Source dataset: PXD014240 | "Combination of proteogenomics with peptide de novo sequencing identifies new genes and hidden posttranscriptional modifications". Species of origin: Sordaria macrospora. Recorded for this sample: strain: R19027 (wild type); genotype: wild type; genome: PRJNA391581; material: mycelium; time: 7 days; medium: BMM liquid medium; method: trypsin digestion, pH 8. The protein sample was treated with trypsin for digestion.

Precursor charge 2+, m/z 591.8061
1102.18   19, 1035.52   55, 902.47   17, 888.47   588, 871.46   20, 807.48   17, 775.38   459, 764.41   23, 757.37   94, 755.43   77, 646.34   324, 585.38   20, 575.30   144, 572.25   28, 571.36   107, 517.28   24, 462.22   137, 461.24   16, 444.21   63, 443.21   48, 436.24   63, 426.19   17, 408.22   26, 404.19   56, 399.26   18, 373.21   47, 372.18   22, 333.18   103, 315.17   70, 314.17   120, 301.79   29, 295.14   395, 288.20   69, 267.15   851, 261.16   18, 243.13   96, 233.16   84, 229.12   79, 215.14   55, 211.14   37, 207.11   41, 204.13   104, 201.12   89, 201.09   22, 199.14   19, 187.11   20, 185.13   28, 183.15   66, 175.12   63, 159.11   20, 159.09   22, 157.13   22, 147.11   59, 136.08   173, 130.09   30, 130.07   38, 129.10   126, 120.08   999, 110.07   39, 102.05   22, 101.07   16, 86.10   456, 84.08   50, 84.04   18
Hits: {"FFIEAIEEGK": "99%"}
Mods: none; Molecular formula: C56H83N11O17; Error: +0.7 ppm; Cleavages seen: 9 of 9; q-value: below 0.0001; Protein match: C3H1-type domain-containing protein (SMACR_02479, A0A8S8ZN03); Residues: 178-187; Protein's organism: Sordaria macrospora; Observed mass: 1181.598 Da; Order taken from the database: none
Ion assignments:
147.11	y1
204.13	y2
333.18	y3
462.22	y4
575.30	y5
646.34	y6
775.38	y7
888.47	y8
1035.52	y9
295.14	b2
408.22	b3
129.10	y1-H2O
130.09	y1-NH3
187.11	y2-NH3
315.17	y3-H2O
444.21	y4-H2O
757.37	y7-H2O
267.15	a2
157.13	internal AI-CO
185.13	internal AI
201.09	internal EA
215.14	internal IE-CO
233.16	internal FI-CO
243.13	internal IE
261.16	internal FI
314.17	internal IEA
372.18	internal IEE
443.21	internal EAIE
84.04	immonium E-H2O
84.08	immonium K-NH3
86.10	immonium L/I
102.05	immonium E
120.08	immonium F